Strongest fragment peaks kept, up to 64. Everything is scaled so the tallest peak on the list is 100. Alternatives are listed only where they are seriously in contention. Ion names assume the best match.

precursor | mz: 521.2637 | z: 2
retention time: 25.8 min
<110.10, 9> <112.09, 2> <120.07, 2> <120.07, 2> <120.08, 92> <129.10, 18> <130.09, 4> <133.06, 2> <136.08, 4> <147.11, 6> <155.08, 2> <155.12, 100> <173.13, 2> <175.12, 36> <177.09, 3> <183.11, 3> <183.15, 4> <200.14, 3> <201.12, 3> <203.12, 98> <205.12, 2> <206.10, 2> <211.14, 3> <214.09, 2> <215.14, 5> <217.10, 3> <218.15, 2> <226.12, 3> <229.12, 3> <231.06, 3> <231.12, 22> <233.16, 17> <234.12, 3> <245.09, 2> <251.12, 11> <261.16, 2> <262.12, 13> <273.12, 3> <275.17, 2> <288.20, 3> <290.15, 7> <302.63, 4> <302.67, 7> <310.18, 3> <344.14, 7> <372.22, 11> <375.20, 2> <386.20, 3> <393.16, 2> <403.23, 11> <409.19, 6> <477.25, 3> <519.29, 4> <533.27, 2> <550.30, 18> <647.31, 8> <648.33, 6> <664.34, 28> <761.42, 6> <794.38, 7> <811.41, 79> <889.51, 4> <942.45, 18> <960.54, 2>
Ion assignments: {"175.12": "y1", "290.15": "y2", "403.23": "y3", "550.30": "y4", "664.34": "y5", "811.41": "y6", "942.45": "y7", "231.12": "b2", "273.12": "y2-NH3", "386.20": "y3-NH3", "533.27": "y4-NH3", "647.31": "y5-NH3", "794.38": "y6-NH3", "203.12": "a2", "201.12": "int(LD-CO)", "229.12": "int(LD)", "234.12": "int(FN-CO)", "262.12": "int(FN)", "375.20": "int(NFL)", "393.16": "int(MFN)", "409.19": "int(FNF)", "112.09": "immonium R-NH3", "120.08": "immonium F"}
Peptide: VMFNFLDR
Estimated confidence: 99%
Also possible: none found
Elemental formula: C48H72N12O12S; Calculated mass: 1040.5113 Da; Cleavages seen: 7 of 7; Species: Brachypodium distachyon; Measured neutral mass: 1040.513 Da
Likely interfering peptide: FLDDLAKIEFPGAK, charge 3, m/z 521.96; its peaks: y1 147.11, y2 218.15, b2 261.16, y3 275.17, y4 372.22, y5 519.29, y7 761.42, y8 889.51

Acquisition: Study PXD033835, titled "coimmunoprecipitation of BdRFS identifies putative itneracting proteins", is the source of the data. Sample from Brachypodium distachyon. Experimental condition: material: leaf; health: healthy; extract: co-immunoprecipitation eluate, in-gel trypsin digest. Digestion: trypsin. Instrument: Q Exactive HF (fragmentation by HCD).